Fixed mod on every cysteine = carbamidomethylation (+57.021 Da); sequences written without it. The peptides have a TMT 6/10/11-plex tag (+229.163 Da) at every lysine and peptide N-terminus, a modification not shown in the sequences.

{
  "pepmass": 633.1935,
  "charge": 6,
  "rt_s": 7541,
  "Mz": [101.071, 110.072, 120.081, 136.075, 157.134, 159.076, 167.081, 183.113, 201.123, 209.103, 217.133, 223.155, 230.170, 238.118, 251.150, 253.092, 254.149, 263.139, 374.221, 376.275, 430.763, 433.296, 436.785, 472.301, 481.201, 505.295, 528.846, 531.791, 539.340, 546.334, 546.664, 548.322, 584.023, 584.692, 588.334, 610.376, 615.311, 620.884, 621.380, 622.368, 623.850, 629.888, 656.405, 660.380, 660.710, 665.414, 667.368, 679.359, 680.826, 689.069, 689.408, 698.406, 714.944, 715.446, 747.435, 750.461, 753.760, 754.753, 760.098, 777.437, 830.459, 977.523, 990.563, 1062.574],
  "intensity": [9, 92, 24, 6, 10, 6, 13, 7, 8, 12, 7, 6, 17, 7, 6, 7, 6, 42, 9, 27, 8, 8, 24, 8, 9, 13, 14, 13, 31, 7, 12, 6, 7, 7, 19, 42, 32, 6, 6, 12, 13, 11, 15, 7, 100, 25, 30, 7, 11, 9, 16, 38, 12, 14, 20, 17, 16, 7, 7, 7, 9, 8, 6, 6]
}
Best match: KVADALTTAVAHLDDLPSALSALSDLHAYK (confidence 99%)
Molecular formula: C162[13C]12H284N39[15N]3O51 | Error: -1.6 ppm | Intensity explained: 71% | Protein match: Hemoglobin subunit alpha1 (HBQ1, A0A5B8JID5) | Residues: 62-91 | Measured neutral mass: 3793.117 Da | Order not fixed by the main ion series: K1-D4, P17-L20, S24-D25
Ion assignments:
m/z 110.072: H immonium
m/z 136.075: Y immonium
m/z 159.076: int SA
m/z 183.113: int LS-18
m/z 201.123: int LS
m/z 209.103: int AH
m/z 223.155: int HL-28
m/z 230.170: cleaved tag
m/z 251.150: int HL
m/z 374.221: y4^2+
m/z 376.275: y1
m/z 430.763: y5^2+
m/z 436.785: b4^2+
m/z 472.301: b5^2+
m/z 481.201: int HLDD
m/z 528.846: b6^2+
m/z 531.791: y7^2+
m/z 539.340: y2
m/z 546.334: b12^3+
m/z 546.664: b12^3+ iso1
m/z 584.023: b13^3+
m/z 588.334: y8^2+
m/z 610.376: y3
m/z 620.884: b8-18^2+
m/z 621.380: b8-17^2+
m/z 622.368: b14^3+
m/z 623.850: y9^2+
m/z 629.888: b8^2+
m/z 656.405: b9-18^2+
m/z 660.710: b15^3+
m/z 665.414: b9^2+
m/z 667.368: y10^2+
m/z 698.406: b16^3+
m/z 714.944: b10^2+
m/z 715.446: b10^2+ iso1
m/z 747.435: y4
m/z 750.461: b11^2+
m/z 990.563: b15^2+
m/z 1062.574: y7

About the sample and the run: Organism of origin: Canis lupus familiaris. The sample: material: cerebrospinal fluid. Protein digestion was performed with trypsin. Instrument for these spectra: Q Exactive Plus.